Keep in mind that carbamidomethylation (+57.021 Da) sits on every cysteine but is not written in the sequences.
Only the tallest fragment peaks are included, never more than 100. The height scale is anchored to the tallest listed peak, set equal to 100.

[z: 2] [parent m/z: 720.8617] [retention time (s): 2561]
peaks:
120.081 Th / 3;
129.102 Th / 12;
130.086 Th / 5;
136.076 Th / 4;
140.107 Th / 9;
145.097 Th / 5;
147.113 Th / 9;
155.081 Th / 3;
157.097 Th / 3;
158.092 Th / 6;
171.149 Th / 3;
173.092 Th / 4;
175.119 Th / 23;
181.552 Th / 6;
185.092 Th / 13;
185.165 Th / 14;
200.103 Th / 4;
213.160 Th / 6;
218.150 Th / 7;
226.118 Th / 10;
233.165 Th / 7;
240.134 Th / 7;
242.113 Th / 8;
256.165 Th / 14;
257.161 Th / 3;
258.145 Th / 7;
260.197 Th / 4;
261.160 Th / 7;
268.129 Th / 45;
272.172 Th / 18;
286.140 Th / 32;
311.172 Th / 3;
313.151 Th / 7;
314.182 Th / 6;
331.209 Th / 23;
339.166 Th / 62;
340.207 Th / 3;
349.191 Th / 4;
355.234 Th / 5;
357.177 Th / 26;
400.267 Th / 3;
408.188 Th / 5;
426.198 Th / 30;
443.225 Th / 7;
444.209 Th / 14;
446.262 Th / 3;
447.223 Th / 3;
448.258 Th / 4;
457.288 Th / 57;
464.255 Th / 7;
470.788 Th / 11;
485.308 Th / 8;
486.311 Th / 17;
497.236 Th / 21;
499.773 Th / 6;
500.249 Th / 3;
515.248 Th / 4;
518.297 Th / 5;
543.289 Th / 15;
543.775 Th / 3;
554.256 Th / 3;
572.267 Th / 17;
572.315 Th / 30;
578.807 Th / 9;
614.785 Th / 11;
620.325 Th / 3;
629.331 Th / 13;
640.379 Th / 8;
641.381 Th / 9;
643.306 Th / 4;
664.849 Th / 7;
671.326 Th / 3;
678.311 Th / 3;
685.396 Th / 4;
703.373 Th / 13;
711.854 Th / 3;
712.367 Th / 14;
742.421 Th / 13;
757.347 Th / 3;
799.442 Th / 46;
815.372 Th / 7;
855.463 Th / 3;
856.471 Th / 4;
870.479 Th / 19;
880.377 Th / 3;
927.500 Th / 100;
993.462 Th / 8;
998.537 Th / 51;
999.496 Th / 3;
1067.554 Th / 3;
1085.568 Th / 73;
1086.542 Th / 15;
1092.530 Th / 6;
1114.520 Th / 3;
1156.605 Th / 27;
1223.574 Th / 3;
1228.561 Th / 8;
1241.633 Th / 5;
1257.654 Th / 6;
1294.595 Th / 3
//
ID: VINDK[Propionyl]HDDVMAK
Probability: 0.40
Other contenders: none in contention
Neutral mass: 1439.709 Da
Peak identities: b8++ = 497.236, a2 = 185.165, y1-H2O = 129.102, y10++ = 614.785, y1 = 147.113, b8 = 993.462, y10 = 1228.561, y2 = 218.150, y7 = 815.372, b9 = 1092.530, b2 = 213.160, y1-NH3 = 130.086, y7++ = 408.188, y3 = 349.191, y4 = 448.258, y8++ = 500.249, y9 = 1114.520, y8 = 999.496, b10 = 1223.574, y6 = 678.311, y11++ = 671.326, parent-H2O++ = 711.854

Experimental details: The study's record names Escherichia coli and Homo sapiens. Conditions of this sample: strain: A549; material: cells; treatment: no fixation; dose: 1 mM labeling reagent; time: 30 min labeling; medium: Ham's F-12K with 10% FBS. The proteins were cleaved with trypsin. Instrument used: Orbitrap Eclipse. Fragmentation used: HCD.